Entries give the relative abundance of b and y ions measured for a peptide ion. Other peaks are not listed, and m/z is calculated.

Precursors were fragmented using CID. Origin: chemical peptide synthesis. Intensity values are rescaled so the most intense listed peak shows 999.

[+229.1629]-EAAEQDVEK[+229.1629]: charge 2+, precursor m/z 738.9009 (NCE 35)
359.213   190 "b_1"
360.210   20 "y_4^2"
376.276   320 "y_1"
430.250   210 "b_2"
501.287   150 "b_3"
505.318   220 "y_2"
604.387   999 "y_3"
630.330   360 "b_4"
719.414   160 "y_4"
758.388   140 "b_5"
847.472   270 "y_5"
873.415   929 "b_6"
972.484   180 "b_7"
976.515   180 "y_6"
1047.552   250 "y_7"
1101.526   320 "b_8"
1118.589   310 "y_8"

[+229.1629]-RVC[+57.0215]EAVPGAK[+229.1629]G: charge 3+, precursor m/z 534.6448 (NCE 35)
323.189   10 "b_3^2"
329.708   579 "y_5^2"
379.242   30 "y_6^2"
387.710   170 "b_4^2"
414.761   20 "y_7^2"
423.229   529 "b_5^2"
433.297   100 "y_2"
472.763   999 "b_6^2"
504.334   130 "y_3"
521.289   40 "b_7^2"
549.800   50 "b_8^2"
561.356   240 "y_4"
585.319   20 "b_9^2"
658.409   769 "y_5"
757.477   30 "y_6"
774.413   20 "b_4"
828.514   50 "y_7"
845.450   110 "b_5"
944.518   280 "b_6"

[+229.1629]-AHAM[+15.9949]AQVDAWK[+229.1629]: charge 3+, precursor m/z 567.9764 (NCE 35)
255.155   10 "b_3^2"
281.681   10 "y_2^2"
301.207   10 "b_1"
328.673   110 "b_4^2"
364.192   100 "b_5^2"
376.276   420 "y_1"
424.247   20 "y_5^2"
428.221   559 "b_6^2"
438.266   110 "b_2"
477.755   649 "b_7^2"
488.277   50 "y_6^2"
509.303   100 "b_3"
535.269   999 "b_8^2"
570.787   50 "b_9^2"
597.313   30 "y_8^2"
632.831   50 "y_9^2"
633.392   240 "y_3"
656.339   90 "b_4"
663.827   190 "b_10^2"
701.361   30 "y_10^2"
727.376   90 "b_5"
748.419   410 "y_4"
847.488   130 "y_5"
855.434   30 "b_6"
975.546   10 "y_6"
1046.583   20 "y_7"

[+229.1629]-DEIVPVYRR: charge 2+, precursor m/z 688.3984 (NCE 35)
345.197   439 "b_1"
395.240   11 "y_6^2"
451.782   44 "y_7^2"
474.240   318 "b_2"
494.283   22 "y_3"
516.303   933 "y_8^2"
587.324   604 "b_3"
593.352   55 "y_4"
601.343   318 "b_8^2"
690.405   11 "y_5"
783.445   22 "b_5"
789.473   99 "y_6"
882.513   121 "b_6"
902.557   143 "y_7"
1031.600   340 "y_8"
1045.577   99 "b_7"
1201.678   999 "b_8"

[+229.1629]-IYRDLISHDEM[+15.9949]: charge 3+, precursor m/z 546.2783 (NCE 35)
166.053   41 "y_1"
295.096   31 "y_2"
331.713   21 "b_3^2"
343.254   10 "b_1"
374.153   31 "y_6^2"
389.226   124 "b_4^2"
410.123   72 "y_3"
445.768   31 "b_5^2"
488.208   51 "y_8^2"
502.311   113 "b_6^2"
614.356   247 "b_8^2"
634.214   51 "y_5"
662.419   10 "b_3"
671.869   999 "b_9^2"
736.391   494 "b_10^2"
777.446   10 "b_4"
860.382   10 "y_7"
1003.614   10 "b_6"
1090.646   10 "b_7"

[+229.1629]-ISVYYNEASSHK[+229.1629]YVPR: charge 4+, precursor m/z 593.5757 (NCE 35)
175.119   30 "y_1"
267.655   100 "y_4^2"
272.172   120 "y_2"
343.254   110 "b_1"
371.240   30 "y_3"
372.556   40 "y_7^3"
401.566   50 "y_8^3"
425.245   120 "y_9^3"
430.286   60 "b_2"
446.284   210 "y_5^2"
468.260   70 "y_10^3"
506.274   210 "y_11^3"
514.814   310 "y_6^2"
529.355   320 "b_3"
534.303   130 "y_4"
558.330   220 "y_7^2"
560.628   290 "y_12^3"
601.846   509 "y_8^2"
613.333   190 "b_12^3"
614.983   80 "y_13^3"
637.364   999 "y_9^2"
648.006   80 "y_14^3"
667.688   160 "b_13^3"
677.016   40 "y_15^3"
692.418   849 "b_4"
700.710   300 "b_14^3"
701.886   390 "y_10^2"
733.061   120 "b_15^3"
740.867   100 "b_11^2"
758.907   779 "y_11^2"
840.439   190 "y_12^2"
855.481   260 "b_5"
891.561   20 "y_5"
921.970   50 "y_13^2"
969.524   70 "b_6"
971.505   20 "y_14^2"
1028.620   40 "y_6"
1098.567   30 "b_7"
1099.088   30 "b_15^2"
1169.604   10 "b_8"

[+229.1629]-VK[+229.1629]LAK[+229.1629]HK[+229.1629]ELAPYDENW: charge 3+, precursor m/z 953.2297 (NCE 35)
614.441   125 "b_5^2"
682.971   94 "b_6^2"
686.497   62 "b_2"
799.581   31 "b_3"
823.326   375 "y_6"
861.600   156 "b_7^2"
870.618   62 "b_4"
894.363   125 "y_7"
926.121   343 "b_8^2"
982.663   780 "b_9^2"
994.536   31 "y_12^2"
1018.182   999 "b_10^2"
1086.596   31 "y_14^2"
1148.240   31 "b_12^2"
1205.753   250 "b_13^2"
1227.876   62 "b_5"
1265.225   31 "y_15^2"
1270.275   94 "b_14^2"
1327.296   94 "b_15^2"
1364.934   31 "b_6"
1493.747   31 "y_10"

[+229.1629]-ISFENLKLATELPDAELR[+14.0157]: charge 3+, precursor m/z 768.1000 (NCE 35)
302.219   50 "y_2"
343.254   50 "b_1"
357.693   30 "y_6^2"
414.235   20 "y_7^2"
430.286   20 "b_2"
431.261   20 "y_3"
478.756   20 "y_8^2"
502.298   70 "y_4"
529.280   20 "y_9^2"
531.313   120 "b_7^2"
564.798   50 "y_10^2"
577.355   10 "b_3"
587.855   150 "b_8^2"
617.325   50 "y_5"
621.340   40 "y_11^2"
623.374   300 "b_9^2"
673.898   140 "b_10^2"
685.388   40 "y_12^2"
706.397   50 "b_4"
714.378   999 "y_6"
738.419   440 "b_11^2"
741.930   120 "y_13^2"
794.961   410 "b_12^2"
798.951   30 "y_14^2"
820.440   10 "b_5"
827.462   230 "y_7"
843.487   20 "b_13^2"
863.473   20 "y_15^2"
901.001   30 "b_14^2"
933.524   10 "b_6"
936.519   40 "b_15^2"
956.505   190 "y_8"
980.523   110 "y_17^2"
1001.041   60 "b_16^2"
1057.552   539 "y_9"
1061.619   40 "b_7"
1128.589   120 "y_10"
1174.703   30 "b_8"
1241.674   50 "y_11"
1245.740   20 "b_9"